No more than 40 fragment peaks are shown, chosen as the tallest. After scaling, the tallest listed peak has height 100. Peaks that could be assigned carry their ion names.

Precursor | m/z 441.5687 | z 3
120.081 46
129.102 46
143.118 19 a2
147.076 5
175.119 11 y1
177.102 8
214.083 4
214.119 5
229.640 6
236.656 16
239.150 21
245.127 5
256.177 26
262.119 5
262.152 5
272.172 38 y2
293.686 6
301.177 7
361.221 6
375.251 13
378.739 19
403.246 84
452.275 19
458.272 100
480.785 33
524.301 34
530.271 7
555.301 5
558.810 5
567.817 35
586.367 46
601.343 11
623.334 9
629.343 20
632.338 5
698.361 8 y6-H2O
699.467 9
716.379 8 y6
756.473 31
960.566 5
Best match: GLVAHECILDPR, high
Modifications: none; Bond coverage: 3 of 11; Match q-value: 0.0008; Taxon: Akkermansia muciniphila; Residues the ladder does not order: G1-E6, C7-D10
Likely interfering peptide: VRFPESSGFGIKPVSR, charge 4, m/z 441.50; its peaks: b2 256.177, y2 262.152, y3 361.221, b3 403.246, y4 458.272, y5 586.367, b5 629.343, y7 756.473, y9 960.566

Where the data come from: Taxonomy: Akkermansia muciniphila ATCC BAA-835. Sample details: strain: MucT (ATCC BAA-835); material: cells; medium: basal medium; treatment: vehicle control; time: 12 h. The protease here was trypsin. The mass spectrometer used was Orbitrap Exploris 480, with HCD as the fragmentation method.